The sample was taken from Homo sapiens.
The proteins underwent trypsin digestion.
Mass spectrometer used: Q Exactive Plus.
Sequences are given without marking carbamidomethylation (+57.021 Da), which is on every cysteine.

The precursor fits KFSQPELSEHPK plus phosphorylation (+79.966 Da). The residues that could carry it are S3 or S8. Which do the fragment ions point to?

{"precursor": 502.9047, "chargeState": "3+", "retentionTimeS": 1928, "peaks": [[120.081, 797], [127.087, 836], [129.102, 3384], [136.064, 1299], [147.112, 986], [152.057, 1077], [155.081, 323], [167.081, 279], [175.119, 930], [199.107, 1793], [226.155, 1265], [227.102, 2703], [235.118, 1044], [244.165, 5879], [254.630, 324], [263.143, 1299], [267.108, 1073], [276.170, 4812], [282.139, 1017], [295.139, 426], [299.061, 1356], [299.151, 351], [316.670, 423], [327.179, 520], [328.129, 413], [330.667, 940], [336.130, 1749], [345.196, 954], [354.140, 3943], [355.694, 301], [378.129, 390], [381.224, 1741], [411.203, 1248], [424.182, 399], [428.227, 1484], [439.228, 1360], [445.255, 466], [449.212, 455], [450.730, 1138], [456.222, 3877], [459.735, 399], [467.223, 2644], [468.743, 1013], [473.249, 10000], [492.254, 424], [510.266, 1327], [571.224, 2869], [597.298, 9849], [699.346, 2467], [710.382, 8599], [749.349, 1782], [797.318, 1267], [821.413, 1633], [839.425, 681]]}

The peptide is KFS[Phospho]QPELSEHPK, with the modification on S3. b4 at 571.224, y5 at 597.298 and y6 at 710.382 will fit S3 but will not fit S8.

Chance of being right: 99%
Ions assigned: b4-H3PO4 (473.249), y5 (597.298), y6 (710.382), y2 (244.165), b2 (276.170), int(SEH) (354.140), y1-H2O (129.102), b4 (571.224), int(PE) (227.102), int(LSEH) (467.223), b6-H3PO4 (699.346), int(PE-CO) (199.107), int(SEH-H2O) (336.130), y3 (381.224), y7-H2O (821.413), y4 (510.266), b6 (797.318), y2-H2O (226.155), int(EH) (267.108), int(HP) (235.118), y8^2 (468.743), y1 (147.112), immonium F (120.081), y7 (839.425), y4-H2O (492.254), y8-H2O^2 (459.735), y5^2 (299.151), y6^2 (355.694)